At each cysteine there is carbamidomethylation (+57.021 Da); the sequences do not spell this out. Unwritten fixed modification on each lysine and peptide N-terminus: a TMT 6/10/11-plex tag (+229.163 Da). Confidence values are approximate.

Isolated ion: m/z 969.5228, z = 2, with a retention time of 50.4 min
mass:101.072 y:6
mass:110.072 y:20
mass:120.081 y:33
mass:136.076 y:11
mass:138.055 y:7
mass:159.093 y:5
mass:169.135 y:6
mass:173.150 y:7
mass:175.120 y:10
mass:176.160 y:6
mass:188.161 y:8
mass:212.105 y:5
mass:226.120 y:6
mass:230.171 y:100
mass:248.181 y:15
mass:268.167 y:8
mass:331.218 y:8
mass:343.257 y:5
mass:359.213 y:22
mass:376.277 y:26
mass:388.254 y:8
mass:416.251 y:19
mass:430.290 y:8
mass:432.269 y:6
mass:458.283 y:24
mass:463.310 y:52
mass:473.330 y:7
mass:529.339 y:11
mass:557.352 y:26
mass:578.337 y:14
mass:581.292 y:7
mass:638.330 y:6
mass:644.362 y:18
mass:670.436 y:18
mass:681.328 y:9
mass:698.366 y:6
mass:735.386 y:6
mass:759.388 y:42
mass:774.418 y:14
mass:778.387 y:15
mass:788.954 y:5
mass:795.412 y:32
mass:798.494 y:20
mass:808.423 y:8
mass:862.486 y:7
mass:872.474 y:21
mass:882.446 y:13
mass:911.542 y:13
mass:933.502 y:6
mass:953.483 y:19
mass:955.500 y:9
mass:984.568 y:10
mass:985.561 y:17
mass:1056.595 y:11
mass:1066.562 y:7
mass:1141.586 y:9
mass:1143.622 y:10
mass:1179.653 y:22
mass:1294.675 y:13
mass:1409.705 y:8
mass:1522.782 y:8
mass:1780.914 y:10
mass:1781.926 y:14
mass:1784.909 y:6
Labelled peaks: 175.120 = y1 +R | 698.366 = y8 | 795.412 = y9 +P | 882.446 = y10 +S | 953.483 = y11 +A | 1066.562 = y12 +L | 1179.653 = y13 +L | 1294.675 = y14 +D | 1409.705 = y15 +D | 1522.782 = y16 +L | 416.251 = b1 +W | 529.339 = b2 +L | 644.362 = b3 +D | 759.388 = b4 +D | 872.474 = b5 +L | 985.561 = b6 +L | 1056.595 = b7 +A | 1143.622 = b8 +S | 681.328 = y8-NH3 | 778.387 = y9-NH3 | 388.254 = a1 | 159.093 = imm W | 230.171 = cleaved tag
Leading candidate: WLDDLLASPPPSGGGAR
Chance of being right: 0.99
Competing matches: none close
Modified residues: only the fixed ones | Formula: C84[13C]4H137N22[15N]O26 | Mass error: +5.2 ppm | Intensity explained: 46% | From protein: 182 kDa tankyrase-1-binding protein (TNKS1BP1, Q9C0C2) | Residues: 684-700

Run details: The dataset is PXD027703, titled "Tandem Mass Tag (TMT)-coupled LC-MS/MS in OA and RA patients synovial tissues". In terms of species, the sample is from Homo sapiens. Experimental condition: run type: fraction series; material: synovial tissue; mixed groups: rheumatoid arthritis pools and osteoarthritis pools; extract: high pH reversed-phase peptide fraction. Proteins were subjected to digestion with trypsin. The spectra come from Q Exactive, and fragmentation was by HCD.